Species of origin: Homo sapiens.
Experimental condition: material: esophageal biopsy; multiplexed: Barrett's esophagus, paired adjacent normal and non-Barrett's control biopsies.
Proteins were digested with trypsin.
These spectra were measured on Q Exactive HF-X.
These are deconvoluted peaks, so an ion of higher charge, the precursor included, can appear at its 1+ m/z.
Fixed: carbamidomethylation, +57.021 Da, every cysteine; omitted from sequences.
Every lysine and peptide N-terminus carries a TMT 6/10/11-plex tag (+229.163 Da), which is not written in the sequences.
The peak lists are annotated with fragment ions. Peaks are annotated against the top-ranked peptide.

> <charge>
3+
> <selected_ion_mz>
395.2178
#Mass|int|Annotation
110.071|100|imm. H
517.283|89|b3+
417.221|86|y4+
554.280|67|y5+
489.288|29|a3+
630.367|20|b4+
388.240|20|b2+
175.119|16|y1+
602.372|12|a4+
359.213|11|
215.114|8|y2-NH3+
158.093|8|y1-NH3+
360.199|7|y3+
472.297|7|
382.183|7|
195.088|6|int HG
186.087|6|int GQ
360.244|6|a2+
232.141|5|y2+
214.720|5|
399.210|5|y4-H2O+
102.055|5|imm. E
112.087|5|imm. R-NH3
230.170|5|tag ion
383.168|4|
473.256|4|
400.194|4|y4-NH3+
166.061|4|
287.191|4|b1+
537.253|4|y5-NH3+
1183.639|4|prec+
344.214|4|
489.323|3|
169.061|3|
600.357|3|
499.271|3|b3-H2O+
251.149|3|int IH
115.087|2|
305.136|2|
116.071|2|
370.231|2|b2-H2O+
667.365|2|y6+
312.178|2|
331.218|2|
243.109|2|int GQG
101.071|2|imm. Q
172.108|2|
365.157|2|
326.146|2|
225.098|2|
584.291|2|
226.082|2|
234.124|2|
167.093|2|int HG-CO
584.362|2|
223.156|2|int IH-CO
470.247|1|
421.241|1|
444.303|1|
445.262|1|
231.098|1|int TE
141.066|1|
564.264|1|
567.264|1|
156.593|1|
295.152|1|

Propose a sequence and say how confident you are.
1. GTEIHGQGR (high)

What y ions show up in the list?
y1, y2, y3, y4, y5 and y6.